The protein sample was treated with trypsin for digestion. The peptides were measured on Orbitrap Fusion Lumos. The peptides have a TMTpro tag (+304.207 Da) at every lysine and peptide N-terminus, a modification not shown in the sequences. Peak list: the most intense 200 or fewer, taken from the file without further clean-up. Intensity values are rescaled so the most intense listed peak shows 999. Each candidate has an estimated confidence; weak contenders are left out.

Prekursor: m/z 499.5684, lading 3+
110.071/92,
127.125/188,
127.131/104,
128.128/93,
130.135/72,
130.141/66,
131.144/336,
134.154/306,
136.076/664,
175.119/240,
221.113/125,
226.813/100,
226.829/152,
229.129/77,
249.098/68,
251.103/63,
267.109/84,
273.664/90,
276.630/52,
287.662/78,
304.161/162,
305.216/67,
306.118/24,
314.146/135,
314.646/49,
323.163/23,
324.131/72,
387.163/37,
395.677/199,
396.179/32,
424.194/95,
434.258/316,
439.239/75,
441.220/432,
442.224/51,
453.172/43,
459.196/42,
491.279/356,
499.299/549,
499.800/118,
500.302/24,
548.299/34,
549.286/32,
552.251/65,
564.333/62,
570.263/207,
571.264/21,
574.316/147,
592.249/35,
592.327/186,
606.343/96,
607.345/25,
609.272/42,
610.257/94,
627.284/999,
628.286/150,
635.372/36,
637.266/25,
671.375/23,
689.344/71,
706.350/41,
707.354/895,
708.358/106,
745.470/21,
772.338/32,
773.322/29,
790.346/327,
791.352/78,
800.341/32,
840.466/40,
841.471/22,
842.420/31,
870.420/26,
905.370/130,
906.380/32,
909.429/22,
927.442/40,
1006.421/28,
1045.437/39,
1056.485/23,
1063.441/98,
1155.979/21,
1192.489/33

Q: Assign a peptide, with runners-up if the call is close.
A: EGTDYGEHER
Confidence: very strong, 99%

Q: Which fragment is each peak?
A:
627.284: y5
707.354: b4
136.076: Y immonium
441.220: y3
491.279: b2
131.144: tag reporter
790.346: y6
434.258: b1
134.154: tag reporter
175.119: y1
570.263: y4
395.677: y6(2+)
127.125: tag reporter
592.327: b3
304.161: y2
628.286: y5 isotope
574.316: b3-H2O
314.146: y5(2+)
905.370: y7
221.113: y3(2+)
708.358: b4 isotope
127.131: tag reporter
1063.441: y9
424.194: y3-NH3
610.257: y5-NH3
128.128: tag reporter
110.071: H immonium
267.109: int. EH
791.352: y6 isotope
324.131: int. GEH
130.135: tag reporter
689.344: b4-H2O
249.098: int. EH-H2O
305.216: cleaved tag
130.141: tag reporter
552.251: y4-H2O
564.333: a3
276.630: y4-H2O(2+)
442.224: y3 isotope
314.646: y5(2+) isotope
453.172: int. GEHE
609.272: y5-H2O
927.442: b6
1045.437: y9-H2O
387.163: y6-NH3(2+)
772.338: y6-H2O
396.179: y6(2+) isotope
906.380: y7 isotope
842.420: a5
773.322: y6-NH3
1006.421: y8
870.420: b5
306.118: int. GEH-H2O
1056.485: b7
909.429: b6-H2O
571.264: y4 isotope